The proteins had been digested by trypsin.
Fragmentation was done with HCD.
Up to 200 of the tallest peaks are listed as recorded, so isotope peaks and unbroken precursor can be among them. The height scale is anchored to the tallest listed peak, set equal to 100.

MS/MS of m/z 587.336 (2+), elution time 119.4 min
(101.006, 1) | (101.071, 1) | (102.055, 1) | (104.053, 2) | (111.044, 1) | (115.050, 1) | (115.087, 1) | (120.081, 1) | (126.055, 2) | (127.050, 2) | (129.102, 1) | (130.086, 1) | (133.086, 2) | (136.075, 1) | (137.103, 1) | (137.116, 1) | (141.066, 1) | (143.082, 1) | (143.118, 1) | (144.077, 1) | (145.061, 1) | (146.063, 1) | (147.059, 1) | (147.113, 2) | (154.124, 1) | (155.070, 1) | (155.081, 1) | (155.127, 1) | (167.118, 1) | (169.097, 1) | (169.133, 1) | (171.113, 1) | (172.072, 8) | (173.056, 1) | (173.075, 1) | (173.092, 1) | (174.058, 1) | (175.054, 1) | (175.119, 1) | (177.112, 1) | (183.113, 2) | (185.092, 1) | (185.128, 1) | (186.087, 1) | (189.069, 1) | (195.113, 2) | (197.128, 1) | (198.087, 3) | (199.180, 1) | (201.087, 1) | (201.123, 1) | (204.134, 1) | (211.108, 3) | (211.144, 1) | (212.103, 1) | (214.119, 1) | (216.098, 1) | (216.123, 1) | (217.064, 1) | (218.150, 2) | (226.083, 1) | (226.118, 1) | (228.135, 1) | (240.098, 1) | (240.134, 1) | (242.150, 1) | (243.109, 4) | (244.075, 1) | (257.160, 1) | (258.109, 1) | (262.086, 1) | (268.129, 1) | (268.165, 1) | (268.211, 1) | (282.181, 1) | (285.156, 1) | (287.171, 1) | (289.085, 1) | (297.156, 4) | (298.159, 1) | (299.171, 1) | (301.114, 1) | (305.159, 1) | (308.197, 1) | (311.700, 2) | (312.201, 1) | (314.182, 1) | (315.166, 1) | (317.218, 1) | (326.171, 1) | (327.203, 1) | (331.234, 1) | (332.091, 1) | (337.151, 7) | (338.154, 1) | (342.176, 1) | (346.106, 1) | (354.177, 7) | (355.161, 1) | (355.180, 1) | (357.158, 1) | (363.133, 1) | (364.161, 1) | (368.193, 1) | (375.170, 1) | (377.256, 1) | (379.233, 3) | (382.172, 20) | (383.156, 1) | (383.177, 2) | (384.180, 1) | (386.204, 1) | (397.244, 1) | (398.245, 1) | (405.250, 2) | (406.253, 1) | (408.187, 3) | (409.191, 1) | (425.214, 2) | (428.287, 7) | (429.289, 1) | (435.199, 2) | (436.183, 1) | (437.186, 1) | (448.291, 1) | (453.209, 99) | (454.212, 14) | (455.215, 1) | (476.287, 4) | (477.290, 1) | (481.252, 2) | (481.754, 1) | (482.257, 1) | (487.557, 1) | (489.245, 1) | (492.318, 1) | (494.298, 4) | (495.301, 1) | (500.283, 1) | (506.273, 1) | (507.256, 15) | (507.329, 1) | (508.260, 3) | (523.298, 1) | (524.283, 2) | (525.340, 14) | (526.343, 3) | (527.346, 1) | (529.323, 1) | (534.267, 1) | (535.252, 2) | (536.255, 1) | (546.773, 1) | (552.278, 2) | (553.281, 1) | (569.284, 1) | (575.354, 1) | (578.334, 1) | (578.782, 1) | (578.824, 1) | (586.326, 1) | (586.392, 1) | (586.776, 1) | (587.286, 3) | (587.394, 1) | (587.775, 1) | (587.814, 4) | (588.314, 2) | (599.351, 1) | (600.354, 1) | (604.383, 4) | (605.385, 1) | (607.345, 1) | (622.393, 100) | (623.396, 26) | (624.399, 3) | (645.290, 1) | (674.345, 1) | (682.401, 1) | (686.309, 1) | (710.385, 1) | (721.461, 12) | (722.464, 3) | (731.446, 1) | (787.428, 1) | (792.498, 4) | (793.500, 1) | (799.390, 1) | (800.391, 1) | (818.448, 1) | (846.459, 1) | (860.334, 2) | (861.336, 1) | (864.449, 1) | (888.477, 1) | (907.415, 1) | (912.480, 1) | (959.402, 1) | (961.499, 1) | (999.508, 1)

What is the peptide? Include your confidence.
[-17.0265]-QVGNAVPPPLAK, 99%

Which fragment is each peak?
101.07 immonium Q, 129.10 y1-H2O, 130.09 y1-NH3, 143.12 internal AV-CO, 144.08 internal GN-CO, 147.11 y1, 167.12 internal PP-CO, 169.13 internal VP-CO, 171.11 internal AV, 172.07 internal GN, 173.08 internal GN iso1, 183.11 a2, 185.13 internal LA, 186.09 internal NA, 195.11 internal PP, 197.13 internal VP, 201.12 y2-NH3, 211.11 b2, 211.14 internal PL, 218.15 y2, 240.13 a3, 243.11 internal GNA, 268.13 b3, 268.17 internal AVP, 282.18 internal PLA, 285.16 internal NAV, 308.20 internal PPL, 311.70 y6++, 312.20 y6++ iso1, 331.23 y3, 342.18 internal VGNA, 354.18 a4, 355.18 a4 iso1, 364.16 b4-H2O, 379.23 internal PPLA, 382.17 b4, 383.18 b4 iso1, 384.18 b4 iso2, 405.25 internal PPPL, 406.25 internal PPPL iso1, 425.21 a5, 428.29 y4, 429.29 y4 iso1, 435.20 b5-H2O, 436.18 b5-NH3, 437.19 b5-NH3 iso1, 453.21 b5, 454.21 b5 iso1, 455.22 b5 iso2, 476.29 internal PPPLA, 477.29 internal PPPLA iso1, 524.28 a6, 525.34 y5, 526.34 y5 iso1, 527.35 y5 iso2, 534.27 b6-H2O, 535.25 b6-NH3, 536.26 b6-NH3 iso1, 552.28 b6, 553.28 b6 iso1, 578.33 precursor-H2O++, 578.82 precursor-NH3++, 622.39 y6, 623.40 y6 iso1, 624.40 y6 iso2, 721.46 y7, 722.46 y7 iso1, 792.50 y8, 793.50 y8 iso1

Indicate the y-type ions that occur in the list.
y1, y2, y3, y4, y5, y6, y7 and y8.